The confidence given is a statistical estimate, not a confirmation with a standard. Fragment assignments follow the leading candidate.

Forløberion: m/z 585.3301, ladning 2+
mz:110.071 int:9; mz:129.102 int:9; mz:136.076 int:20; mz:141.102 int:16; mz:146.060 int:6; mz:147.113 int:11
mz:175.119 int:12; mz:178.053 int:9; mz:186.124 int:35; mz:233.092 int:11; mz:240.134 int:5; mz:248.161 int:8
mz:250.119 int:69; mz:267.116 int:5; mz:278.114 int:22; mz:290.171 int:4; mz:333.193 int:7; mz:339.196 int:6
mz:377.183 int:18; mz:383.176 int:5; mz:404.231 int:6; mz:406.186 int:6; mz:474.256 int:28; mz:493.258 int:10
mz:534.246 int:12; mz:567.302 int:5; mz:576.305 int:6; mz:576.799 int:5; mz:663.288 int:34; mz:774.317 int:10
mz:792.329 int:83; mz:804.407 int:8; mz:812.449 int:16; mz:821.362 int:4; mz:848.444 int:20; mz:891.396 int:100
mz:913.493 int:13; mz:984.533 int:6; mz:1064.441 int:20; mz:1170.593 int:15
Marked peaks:
b1+	186.124
y4+	474.256
y7+	812.449
y8+	913.493
y1+	147.113
y1-H2O+	129.102
y2+	248.161
y9+	984.533
b2-NH3+	240.134
Interpretation: [+57.0215]-KATPQIPETK
Confidence: likely, 80%
Other possibilities: K[+57.0215]ATPQIPETK, long shot, 5%
Too few site-determining ions to place the modification firmly.
Protein: Myb-binding protein 1A (Mybbp1a, Q7TPV4)
Location: 487-496
Observed mass: 1168.646 Da

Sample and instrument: The biological material was derived from Mus musculus. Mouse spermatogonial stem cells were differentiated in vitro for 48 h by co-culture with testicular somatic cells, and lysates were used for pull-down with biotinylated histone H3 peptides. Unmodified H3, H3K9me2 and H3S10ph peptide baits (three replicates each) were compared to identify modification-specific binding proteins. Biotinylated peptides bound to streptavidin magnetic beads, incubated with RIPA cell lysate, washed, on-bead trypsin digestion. Sample conditions: strain: EGFP-SSC cell line; material: spermatogonial stem cell lysate; treatment: H3S10ph peptide bait; time: 48 h differentiation co-culture; extract: biotin-streptavidin peptide pull-down, on-bead digest. Digest: trypsin. Mass spectrometer: Orbitrap Fusion Lumos. Charge deconvolution was applied to those fragments whose charge was readable.